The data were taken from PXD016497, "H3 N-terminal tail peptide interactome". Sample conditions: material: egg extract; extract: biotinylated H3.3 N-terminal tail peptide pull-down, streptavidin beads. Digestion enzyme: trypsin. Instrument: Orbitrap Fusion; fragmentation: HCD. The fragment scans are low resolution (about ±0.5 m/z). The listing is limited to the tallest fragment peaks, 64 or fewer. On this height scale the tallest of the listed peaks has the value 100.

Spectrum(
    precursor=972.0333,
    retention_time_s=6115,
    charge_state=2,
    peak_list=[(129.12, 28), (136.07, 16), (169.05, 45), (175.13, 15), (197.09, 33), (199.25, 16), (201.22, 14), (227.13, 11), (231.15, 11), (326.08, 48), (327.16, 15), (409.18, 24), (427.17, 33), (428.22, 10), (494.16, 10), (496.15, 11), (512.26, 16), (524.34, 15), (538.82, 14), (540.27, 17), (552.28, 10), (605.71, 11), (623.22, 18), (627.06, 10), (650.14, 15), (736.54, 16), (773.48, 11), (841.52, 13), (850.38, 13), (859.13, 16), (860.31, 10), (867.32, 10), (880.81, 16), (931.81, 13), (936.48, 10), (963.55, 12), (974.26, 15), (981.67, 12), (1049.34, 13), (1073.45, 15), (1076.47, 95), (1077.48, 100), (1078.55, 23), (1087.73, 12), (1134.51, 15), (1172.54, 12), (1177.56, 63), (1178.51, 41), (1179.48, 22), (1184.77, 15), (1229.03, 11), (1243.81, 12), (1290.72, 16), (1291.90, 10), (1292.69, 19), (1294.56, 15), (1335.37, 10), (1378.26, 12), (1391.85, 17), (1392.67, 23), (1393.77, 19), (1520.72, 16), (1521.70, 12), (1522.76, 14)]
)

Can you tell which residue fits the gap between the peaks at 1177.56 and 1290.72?
Gap of 113.16 observed, consistent with residue mass 113.08 for leucine or isoleucine (L/I).

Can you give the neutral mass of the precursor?
Taking the proton mass 1.00728 off the m/z and then multiplying by 2 gives 1942.052 Da.

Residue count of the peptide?
Its length is 16 residues.

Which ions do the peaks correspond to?
y1 +R	175.13
y6	850.38
y8 +PE	1076.47
y8^2	538.82
y9 +T	1177.56
y10 +L	1290.72
y12 +ET	1520.72
y14^2 +PV	859.13
b2 +LI	227.13
b5 +PVE	552.28
a2	199.25
a5 or y3	524.34
imm(Y)	136.07
y9 M+1	1178.51
y10 M+1	1291.90
y12 M+1	1521.70

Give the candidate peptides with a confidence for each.
LIPVETLTPENVLYWR, probability 0.99

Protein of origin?
Condensin complex subunit 3 (ncapg, Q9YHB5), residues 326 to 341 (shared; other genes: 2).

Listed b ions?
b2 and b5.

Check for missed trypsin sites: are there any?
The peptide contains none.

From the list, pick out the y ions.
y1, y6, y8, y9, y10, y12 and y14.